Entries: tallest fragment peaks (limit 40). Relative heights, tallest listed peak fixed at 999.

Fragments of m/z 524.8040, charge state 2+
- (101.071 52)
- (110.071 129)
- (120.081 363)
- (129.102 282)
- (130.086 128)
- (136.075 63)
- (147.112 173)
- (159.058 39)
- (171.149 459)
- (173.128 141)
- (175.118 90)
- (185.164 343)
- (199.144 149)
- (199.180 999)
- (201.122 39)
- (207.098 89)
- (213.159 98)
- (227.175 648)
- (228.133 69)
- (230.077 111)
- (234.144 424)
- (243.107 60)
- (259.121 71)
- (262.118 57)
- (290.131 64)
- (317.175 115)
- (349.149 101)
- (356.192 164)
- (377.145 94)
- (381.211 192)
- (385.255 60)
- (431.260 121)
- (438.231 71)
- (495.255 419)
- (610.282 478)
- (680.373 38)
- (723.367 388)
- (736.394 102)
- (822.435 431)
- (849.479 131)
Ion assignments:
199.180  a2
227.175  b2
610.282  y6
822.435  y8
234.144  y2
495.255  y5
723.367  y7
120.081  F immonium
185.164  internal LV-CO
129.102  y1-H2O
381.211  y3
147.112  y1
130.086  y1-NH3
230.077  internal DGG
349.149  internal GGFS
213.159  internal LV
377.145  internal DGGF
438.231  y4
262.118  internal GGF
Rank 1: LLVIDGGFSK
Reliability: 99%
Formula: C49H81N11O14; Calculated monoisotopic mass: 1047.5964 Da; Precursor error: -2.9 ppm; From protein: Fructose-1,6-bisphosphatase class 3 (HMPREF9195_00893, A0AA87NTV5); Protein positions: 556-565; Measured neutral mass: 1047.593 Da

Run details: Experimental condition: material: cell pellet. Protease for the digest: trypsin. The data come from Q Exactive.